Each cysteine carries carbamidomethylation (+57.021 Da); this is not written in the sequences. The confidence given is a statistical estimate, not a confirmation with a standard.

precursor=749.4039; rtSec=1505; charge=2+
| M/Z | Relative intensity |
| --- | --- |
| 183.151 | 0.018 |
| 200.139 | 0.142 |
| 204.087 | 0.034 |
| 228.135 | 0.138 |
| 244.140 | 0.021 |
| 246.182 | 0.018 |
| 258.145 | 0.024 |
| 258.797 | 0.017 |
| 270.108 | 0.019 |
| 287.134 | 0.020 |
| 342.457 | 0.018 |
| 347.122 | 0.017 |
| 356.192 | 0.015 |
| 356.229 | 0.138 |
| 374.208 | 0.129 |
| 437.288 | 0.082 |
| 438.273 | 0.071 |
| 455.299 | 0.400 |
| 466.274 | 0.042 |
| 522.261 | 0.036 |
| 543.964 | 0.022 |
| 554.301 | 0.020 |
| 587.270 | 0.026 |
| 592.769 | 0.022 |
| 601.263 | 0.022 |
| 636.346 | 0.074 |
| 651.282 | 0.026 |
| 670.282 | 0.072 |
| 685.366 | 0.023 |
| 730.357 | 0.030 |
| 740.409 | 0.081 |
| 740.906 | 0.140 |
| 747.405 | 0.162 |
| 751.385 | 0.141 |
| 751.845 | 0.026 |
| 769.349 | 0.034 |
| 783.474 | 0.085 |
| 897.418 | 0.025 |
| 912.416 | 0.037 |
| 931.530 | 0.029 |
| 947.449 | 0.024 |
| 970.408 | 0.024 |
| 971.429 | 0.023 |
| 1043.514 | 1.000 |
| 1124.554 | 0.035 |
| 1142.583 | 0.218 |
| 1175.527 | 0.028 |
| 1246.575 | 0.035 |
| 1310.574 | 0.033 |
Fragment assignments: [(200.139, "a2"), (228.135, "b2"), (258.145, "y2-17"), (356.229, "b3"), (437.288, "b4-18"), (438.273, "b4-17"), (455.299, "b4"), (522.261, "y10(2+)"), (1043.514, "y10"), (1142.583, "y11")]
Peptide call: NLKVPSGQNADVQK, probability 0.90
Molecular formula: C63H108N20O22 | Calculated monoisotopic mass: 1496.7947 Da | Precursor error: -1.0 ppm | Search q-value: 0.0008 | Precursor neutral mass: 1496.793 Da | Residues whose order the peaks leave open: N1-L2, P5-K14

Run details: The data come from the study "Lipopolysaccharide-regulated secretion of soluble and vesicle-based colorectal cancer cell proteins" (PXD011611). Derived from Homo sapiens. Experimental condition: health: colorectal cancer. The protein sample was treated with trypsin for digestion. Fragmentation: HCD; instrument: Q Exactive.